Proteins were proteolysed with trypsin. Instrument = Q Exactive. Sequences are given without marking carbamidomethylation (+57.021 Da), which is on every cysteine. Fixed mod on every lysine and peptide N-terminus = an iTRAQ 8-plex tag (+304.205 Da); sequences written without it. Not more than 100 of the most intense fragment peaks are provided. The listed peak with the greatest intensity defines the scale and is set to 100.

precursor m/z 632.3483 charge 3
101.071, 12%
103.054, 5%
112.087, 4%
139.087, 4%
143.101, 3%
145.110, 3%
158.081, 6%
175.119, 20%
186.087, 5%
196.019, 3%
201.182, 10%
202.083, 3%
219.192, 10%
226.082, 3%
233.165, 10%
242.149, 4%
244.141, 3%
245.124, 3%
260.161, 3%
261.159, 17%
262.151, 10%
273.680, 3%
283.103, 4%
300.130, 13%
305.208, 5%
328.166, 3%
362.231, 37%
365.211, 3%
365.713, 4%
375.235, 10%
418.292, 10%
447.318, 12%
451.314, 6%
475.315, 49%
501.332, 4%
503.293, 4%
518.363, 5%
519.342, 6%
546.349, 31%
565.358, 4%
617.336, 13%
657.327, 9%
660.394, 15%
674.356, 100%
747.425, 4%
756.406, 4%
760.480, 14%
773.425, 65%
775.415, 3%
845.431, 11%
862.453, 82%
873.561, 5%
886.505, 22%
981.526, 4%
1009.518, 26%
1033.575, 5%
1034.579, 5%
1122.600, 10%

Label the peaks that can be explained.
y1 +R (175.12); y2 +S (262.15); y3 +L (375.24); y4 +Q (503.29); y5 +N (617.34); y6 +G (674.36); y7 +V (773.43); y8 +L (886.51); y9 +F (1033.58); b1 +G (362.23); b2 +L (475.32); b3 +A (546.35); b4 +N (660.39); b5 +S (747.43); b6 +D (862.45); b7 +F (1009.52); b8 +L (1122.60); y2-18 (244.14); y2-17 (245.12); y6-17 (657.33); y7-17 (756.41); b6-17 (845.43); a2 (447.32); a3 (518.36); a7 (981.53); int. AN (186.09); int. NS (202.08); int. FL-28 (233.17); int. QL (242.15); int. FL (261.16); int. GNQ (300.13); imm Q (101.07); imm R-17 (112.09); y9 M+1 (1034.58)

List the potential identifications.
GLANSDFLVGNQLSR
Confidence: near certain, 99%

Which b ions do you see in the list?
b1, b2, b3, b4, b5, b6, b7 and b8.

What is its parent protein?
glutathione transferase (A1E2D1), residues 69 to 83.